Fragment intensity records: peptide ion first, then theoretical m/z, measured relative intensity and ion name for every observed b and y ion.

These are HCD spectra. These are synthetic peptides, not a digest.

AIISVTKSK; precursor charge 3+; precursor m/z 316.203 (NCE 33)
mz 147.113 intensity 13 "y(1)"
mz 185.128 intensity 18 "b(2)"
mz 232.147 intensity 1 "y(4)++"
mz 234.145 intensity 60 "y(2)"
mz 281.682 intensity 2 "y(5)++"
mz 325.198 intensity 4 "y(6)++"
mz 362.240 intensity 41 "y(3)"
mz 463.287 intensity 79 "y(4)"
mz 562.356 intensity 30 "y(5)"
mz 649.388 intensity 100 "y(6)"
mz 762.472 intensity 4 "y(7)"

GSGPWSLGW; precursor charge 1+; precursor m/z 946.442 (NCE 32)
mz 145.061 intensity 3 "b(2)"
mz 202.082 intensity 5 "b(3)"
mz 205.097 intensity 30 "y(1)"
mz 262.119 intensity 92 "y(2)"
mz 299.135 intensity 58 "b(4)"
mz 375.203 intensity 10 "y(3)"
mz 462.235 intensity 19 "y(4)"
mz 485.214 intensity 100 "b(5)"
mz 572.246 intensity 67 "b(6)"
mz 648.314 intensity 6 "y(5)"
mz 685.330 intensity 49 "b(7)"
mz 742.352 intensity 19 "b(8)"
mz 745.367 intensity 43 "y(6)"
mz 802.388 intensity 15 "y(7)"

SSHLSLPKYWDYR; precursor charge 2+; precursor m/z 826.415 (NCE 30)
mz 175.119 intensity 8 "y(1)"
mz 312.130 intensity 55 "b(3)"
mz 338.182 intensity 90 "y(2)"
mz 425.214 intensity 27 "b(4)"
mz 512.246 intensity 27 "b(5)"
mz 625.330 intensity 7 "b(6)"
mz 739.383 intensity 23 "y(11)++"
mz 1027.500 intensity 100 "y(7)"
mz 1140.584 intensity 32 "y(8)"
mz 1227.616 intensity 66 "y(9)"
mz 1314.648 intensity 29 "b(11)"

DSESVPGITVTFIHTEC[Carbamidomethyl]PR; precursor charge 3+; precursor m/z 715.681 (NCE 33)
mz 175.119 intensity 3 "y(1)"
mz 203.066 intensity 23 "b(2)"
mz 272.172 intensity 7 "y(2)"
mz 332.109 intensity 13 "b(3)"
mz 400.179 intensity 4 "y(6)++"
mz 419.141 intensity 18 "b(4)"
mz 432.202 intensity 12 "y(3)"
mz 518.209 intensity 1 "b(5)"
mz 530.256 intensity 4 "y(8)++"
mz 561.245 intensity 9 "y(4)"
mz 580.779 intensity 9 "y(9)++"
mz 630.314 intensity 7 "y(10)++"
mz 662.293 intensity 28 "y(5)"
mz 680.838 intensity 20 "y(11)++"
mz 737.380 intensity 7 "y(12)++"
mz 765.890 intensity 12 "y(13)++"
mz 799.352 intensity 59 "y(6)"
mz 814.417 intensity 100 "y(14)++"
mz 863.951 intensity 5 "y(15)++"
mz 907.467 intensity 1 "y(16)++"
mz 912.436 intensity 37 "y(7)"
mz 1059.504 intensity 36 "y(8)"
mz 1160.552 intensity 62 "y(9)"
mz 1259.620 intensity 21 "y(10)"
mz 1360.668 intensity 19 "y(11)"
mz 1530.773 intensity 1 "y(13)"

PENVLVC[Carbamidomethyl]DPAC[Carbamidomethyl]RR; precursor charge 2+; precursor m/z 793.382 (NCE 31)
mz 175.119 intensity 20 "y(1)"
mz 227.103 intensity 7 "b(2)"
mz 341.146 intensity 23 "b(3)"
mz 440.214 intensity 25 "b(4)"
mz 553.298 intensity 20 "b(5)"
mz 573.779 intensity 3 "y(9)++"
mz 623.313 intensity 3 "y(10)++"
mz 652.366 intensity 14 "b(6)"
mz 659.341 intensity 100 "y(5)"
mz 680.335 intensity 17 "y(11)++"
mz 744.856 intensity 3 "y(12)++"
mz 774.368 intensity 2 "y(6)"
mz 927.424 intensity 47 "b(8)"
mz 934.398 intensity 4 "y(7)"
mz 1033.467 intensity 3 "y(8)"
mz 1146.551 intensity 2 "y(9)"
mz 1411.646 intensity 3 "b(12)"

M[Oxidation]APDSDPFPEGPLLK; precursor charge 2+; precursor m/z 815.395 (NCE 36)
mz 147.113 intensity 8 "y(1)"
mz 219.080 intensity 22 "b(2)"
mz 260.197 intensity 13 "y(2)"
mz 316.133 intensity 2 "b(3)"
mz 373.281 intensity 2 "y(3)"
mz 377.229 intensity 2 "y(7)++"
mz 431.159 intensity 1 "b(4)"
mz 450.763 intensity 1 "y(8)++"
mz 470.334 intensity 20 "y(4)"
mz 499.289 intensity 1 "y(9)++"
mz 518.192 intensity 1 "b(5)"
mz 527.355 intensity 44 "y(5)"
mz 633.218 intensity 2 "b(6)"
mz 656.398 intensity 6 "y(6)"
mz 706.359 intensity 2 "y(13)++"
mz 753.451 intensity 100 "y(7)"
mz 877.340 intensity 1 "b(8)"
mz 900.519 intensity 11 "y(8)"
mz 997.572 intensity 71 "y(9)"
mz 1112.599 intensity 4 "y(10)"
mz 1199.631 intensity 7 "y(11)"
mz 1314.658 intensity 5 "y(12)"
mz 1411.710 intensity 7 "y(13)"
mz 1482.747 intensity 1 "y(14)"

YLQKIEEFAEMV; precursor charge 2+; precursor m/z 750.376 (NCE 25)
mz 118.086 intensity 17 "y(1)"
mz 249.127 intensity 100 "y(2)"
mz 277.155 intensity 20 "b(2)"
mz 378.169 intensity 10 "y(3)"
mz 405.213 intensity 14 "b(3)"
mz 449.206 intensity 4 "y(4)"
mz 452.742 intensity 3 "b(7)++"
mz 526.277 intensity 17 "b(8)++"
mz 533.308 intensity 10 "b(4)"
mz 561.795 intensity 34 "b(9)++"
mz 596.275 intensity 4 "y(5)"
mz 626.316 intensity 42 "b(10)++"
mz 646.392 intensity 14 "b(5)"
mz 691.837 intensity 4 "b(11)++"
mz 725.317 intensity 2 "y(6)"
mz 775.435 intensity 21 "b(6)"
mz 904.477 intensity 26 "b(7)"
mz 1051.546 intensity 27 "b(8)"
mz 1095.539 intensity 6 "y(9)"
mz 1122.583 intensity 37 "b(9)"
mz 1223.598 intensity 13 "y(10)"
mz 1251.626 intensity 94 "b(10)"
mz 1382.666 intensity 4 "b(11)"

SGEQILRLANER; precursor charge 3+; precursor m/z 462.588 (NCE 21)
mz 145.061 intensity 24 "b(2)"
mz 175.119 intensity 5 "y(1)"
mz 274.103 intensity 18 "b(3)"
mz 379.717 intensity 23 "y(6)++"
mz 392.719 intensity 9 "b(7)++"
mz 402.162 intensity 9 "b(4)"
mz 418.204 intensity 12 "y(3)"
mz 436.259 intensity 53 "y(7)++"
mz 449.261 intensity 3 "b(8)++"
mz 484.780 intensity 2 "b(9)++"
mz 489.242 intensity 7 "y(4)"
mz 492.801 intensity 53 "y(8)++"
mz 515.246 intensity 5 "b(5)"
mz 556.830 intensity 100 "y(9)++"
mz 602.326 intensity 12 "y(5)"
mz 621.352 intensity 84 "y(10)++"
mz 628.330 intensity 1 "b(6)"
mz 649.862 intensity 68 "y(11)++"
mz 784.431 intensity 2 "b(7)"

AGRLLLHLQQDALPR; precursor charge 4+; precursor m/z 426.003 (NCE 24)
mz 136.589 intensity 3 "y(2)++"
mz 175.119 intensity 12 "y(1)"
mz 193.132 intensity 2 "y(3)++"
mz 256.171 intensity 2 "b(5)++"
mz 272.172 intensity 100 "y(2)"
mz 334.878 intensity 1 "b(9)+++"
mz 377.565 intensity 1 "b(10)+++"
mz 381.243 intensity 6 "b(7)++"
mz 385.256 intensity 38 "y(3)"
mz 398.251 intensity 1 "b(4)"
mz 415.907 intensity 5 "b(11)+++"
mz 437.785 intensity 4 "b(8)++"
mz 456.293 intensity 21 "y(4)"
mz 501.814 intensity 36 "b(9)++"
mz 511.335 intensity 4 "b(5)"
mz 565.843 intensity 20 "b(10)++"
mz 571.320 intensity 8 "y(5)"
mz 623.357 intensity 80 "b(11)++"
mz 652.378 intensity 1 "y(11)++"
mz 658.875 intensity 79 "b(12)++"
mz 761.478 intensity 3 "b(7)"
mz 874.562 intensity 3 "b(8)"

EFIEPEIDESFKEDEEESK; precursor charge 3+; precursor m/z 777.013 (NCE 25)
mz 147.113 intensity 3 "y(1)"
mz 234.145 intensity 3 "y(2)"
mz 277.118 intensity 13 "b(2)"
mz 390.202 intensity 4 "b(3)"
mz 519.245 intensity 2 "b(4)"
mz 736.300 intensity 9 "y(6)"
mz 736.307 intensity 9 "y(12)++"
mz 792.849 intensity 4 "y(13)++"
mz 857.370 intensity 4 "y(14)++"
mz 865.342 intensity 2 "y(7)"
mz 905.897 intensity 100 "y(15)++"
mz 970.418 intensity 21 "y(16)++"
mz 993.437 intensity 1 "y(8)"
mz 1026.960 intensity 18 "y(17)++"
mz 1100.494 intensity 1 "y(18)++"
mz 1227.538 intensity 2 "y(10)"
mz 1584.691 intensity 1 "y(13)"

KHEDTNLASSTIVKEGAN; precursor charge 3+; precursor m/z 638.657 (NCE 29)
mz 133.061 intensity 23 "y(1)"
mz 204.098 intensity 3 "y(2)"
mz 261.119 intensity 1 "y(3)"
mz 266.161 intensity 4 "b(2)"
mz 309.166 intensity 1 "y(6)++"
mz 363.164 intensity 9 "b(6)++"
mz 365.708 intensity 5 "y(7)++"
mz 390.162 intensity 8 "y(4)"
mz 395.204 intensity 2 "b(3)"
mz 416.232 intensity 2 "y(8)++"
mz 419.706 intensity 38 "b(7)++"
mz 455.225 intensity 33 "b(8)++"
mz 459.748 intensity 1 "y(9)++"
mz 498.741 intensity 21 "b(9)++"
mz 510.231 intensity 3 "b(4)"
mz 518.257 intensity 41 "y(5)"
mz 542.257 intensity 3 "b(10)++"
mz 592.781 intensity 6 "b(11)++"
mz 611.278 intensity 3 "b(5)"
mz 617.325 intensity 100 "y(6)"
mz 649.323 intensity 3 "b(12)++"
mz 698.857 intensity 2 "b(13)++"
mz 725.321 intensity 21 "b(6)"
mz 730.409 intensity 37 "y(7)"
mz 827.426 intensity 2 "b(15)++"
mz 831.457 intensity 19 "y(8)"
mz 838.405 intensity 18 "b(7)"
mz 855.936 intensity 2 "b(16)++"
mz 891.455 intensity 5 "b(17)++"
mz 893.434 intensity 1 "y(17)++"
mz 909.442 intensity 21 "b(8)"
mz 918.489 intensity 12 "y(9)"
mz 996.474 intensity 8 "b(9)"
mz 1005.521 intensity 20 "y(10)"
mz 1076.558 intensity 4 "y(11)"
mz 1083.506 intensity 3 "b(10)"
mz 1184.554 intensity 4 "b(11)"
mz 1297.638 intensity 1 "b(12)"

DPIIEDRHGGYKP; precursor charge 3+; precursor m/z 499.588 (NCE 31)
mz 116.071 intensity 100 "y(1)"
mz 213.087 intensity 55 "b(2)"
mz 244.166 intensity 9 "y(2)"
mz 326.171 intensity 42 "b(3)"
mz 329.669 intensity 1 "y(6)++"
mz 420.217 intensity 1 "b(7)++"
mz 439.255 intensity 5 "b(4)"
mz 464.250 intensity 1 "y(4)"
mz 465.233 intensity 13 "y(8)++"
mz 488.746 intensity 2 "b(8)++"
mz 517.257 intensity 2 "b(9)++"
mz 529.754 intensity 45 "y(9)++"
mz 545.767 intensity 4 "b(10)++"
mz 568.298 intensity 3 "b(5)"
mz 586.296 intensity 88 "y(10)++"
mz 627.299 intensity 4 "b(11)++"
mz 642.838 intensity 50 "y(11)++"
mz 683.325 intensity 3 "b(6)"
mz 691.347 intensity 10 "b(12)++"
mz 839.426 intensity 2 "b(7)"
mz 976.485 intensity 1 "b(8)"
mz 1058.501 intensity 5 "y(9)"
mz 1090.528 intensity 1 "b(10)"
mz 1171.585 intensity 1 "y(10)"
mz 1253.591 intensity 2 "b(11)"